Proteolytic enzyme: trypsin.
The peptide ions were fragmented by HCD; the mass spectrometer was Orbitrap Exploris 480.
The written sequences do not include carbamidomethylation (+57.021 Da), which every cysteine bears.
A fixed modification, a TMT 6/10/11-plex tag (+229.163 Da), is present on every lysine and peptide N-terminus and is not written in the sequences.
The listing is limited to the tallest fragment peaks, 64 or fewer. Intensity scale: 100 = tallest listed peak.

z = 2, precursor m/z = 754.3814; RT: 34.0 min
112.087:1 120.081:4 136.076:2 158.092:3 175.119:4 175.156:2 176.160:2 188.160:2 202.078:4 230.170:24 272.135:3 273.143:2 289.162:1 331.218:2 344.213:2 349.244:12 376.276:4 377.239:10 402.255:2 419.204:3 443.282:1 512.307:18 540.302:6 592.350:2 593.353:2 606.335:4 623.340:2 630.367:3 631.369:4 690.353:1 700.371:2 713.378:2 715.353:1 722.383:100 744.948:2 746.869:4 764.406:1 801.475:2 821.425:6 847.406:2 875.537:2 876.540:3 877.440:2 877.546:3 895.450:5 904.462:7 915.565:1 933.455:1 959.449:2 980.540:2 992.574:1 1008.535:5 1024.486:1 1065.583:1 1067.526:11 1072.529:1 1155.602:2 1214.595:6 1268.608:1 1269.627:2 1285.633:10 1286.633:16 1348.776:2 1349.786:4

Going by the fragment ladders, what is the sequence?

Precursor (2+) at m/z 754.3814: neutral mass 1506.748 Da.

We read the y series from the C-terminus, starting from water plus a proton (19.018):
y1 175.119: +156.101 = R
y? 289.162: +114.043 = possibly N, or G + G
y? 606.335: +317.173 = unidentified residues
y? 764.406: +158.071 = possibly A + S, or G + T
y? 821.425: +57.019 = G
Delta (MH+ - last y): 686.33 = unidentified residues

b ladder from the N-terminus, baseline proton = 1.007:
b1 377.239: +376.232 = F with the terminal +229.16
b2 540.302: +163.063 = Y
b? 959.449: +419.147 = unidentified residues
b? 1072.529: +113.080 = L/I

Across the two ladders, b 540.302 to the complement of y 821.425: 147.04 = M(+15.99)
Across the two ladders, b 959.449 to the complement of y 606.335: 57.02 = G
Across the two ladders, b 1072.529 to the complement of y 289.162: 147.07 = F

From these steps alone: FYM(+15.99)G{158.071}GLF{114.043}R. Read L as L or I.

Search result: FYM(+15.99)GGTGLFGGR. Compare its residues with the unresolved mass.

158.071: GT, 158.069 by calculation
114.043: GG, 114.043 by calculation
The whole peptide comes to 1506.749 Da, against 1506.748 measured.

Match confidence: secure
Marked peaks:
y_1	175.119
y_3	289.162
y_6	606.335
y_8	764.406
y_9	821.425
b_1	377.239
b_2	540.302
b_7	959.449
b_8	1072.529
y_1-NH3	158.092
y_3-NH3	272.135
y_4-NH3	419.204
y_7-NH3	690.353
y_10-CH4SO	904.462
y_11-CH4SO	1067.526
b_3-CH4SO	623.340
b_7-CH4SO	895.450
b_8-CH4SO	1008.535
b_9-CH4SO	1155.602
a_1	349.244
a_2	512.307
parent-CH4SO++	722.383
R-NH3 immonium	112.087
F immonium	120.081
Y immonium	136.076
intact tag	230.170